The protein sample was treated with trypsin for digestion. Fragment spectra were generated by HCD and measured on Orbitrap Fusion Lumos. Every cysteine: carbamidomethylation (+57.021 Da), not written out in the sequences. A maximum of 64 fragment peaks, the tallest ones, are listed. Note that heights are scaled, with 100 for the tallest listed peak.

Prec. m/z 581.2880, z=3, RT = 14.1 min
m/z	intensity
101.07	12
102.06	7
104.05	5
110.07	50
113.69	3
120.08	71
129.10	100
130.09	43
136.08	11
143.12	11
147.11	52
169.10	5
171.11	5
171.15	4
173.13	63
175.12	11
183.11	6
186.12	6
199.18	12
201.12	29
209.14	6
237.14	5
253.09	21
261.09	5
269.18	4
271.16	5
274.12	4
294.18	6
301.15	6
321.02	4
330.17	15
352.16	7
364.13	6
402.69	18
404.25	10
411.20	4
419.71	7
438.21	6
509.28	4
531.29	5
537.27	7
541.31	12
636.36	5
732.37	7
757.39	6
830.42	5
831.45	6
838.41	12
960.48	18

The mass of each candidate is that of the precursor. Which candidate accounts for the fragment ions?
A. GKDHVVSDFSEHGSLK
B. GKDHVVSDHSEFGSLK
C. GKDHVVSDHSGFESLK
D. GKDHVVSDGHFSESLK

Answer: A, GKDHVVSDFSEHGSLK. Per candidate, the matched b and y ions number 12 for A, 9 for B, 8 for C and 8 for D.

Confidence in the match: 0.99
Marked peaks: 102.06 is imm E; 110.07 is imm H; 120.08 is imm F; 129.10 is y1-H2O; 130.09 is y1-NH3; 147.11 is y1; 169.10 is b2-NH3; 173.13 is SL-CO internal; 183.11 is SL-H2O internal; 186.12 is b2; 201.12 is SL internal; 209.14 is HV-CO internal; 237.14 is HV internal; 253.09 is DH internal; 271.16 is y5^2+; 301.15 is b3; 352.16 is DHV internal; 404.25 is y4; 411.20 is b8-NH3^2+; 419.71 is b8^2+; 438.21 is b4; 509.28 is a5; 537.27 is b5; 541.31 is y5; 636.36 is b6; 757.39 is y7; 838.41 is b8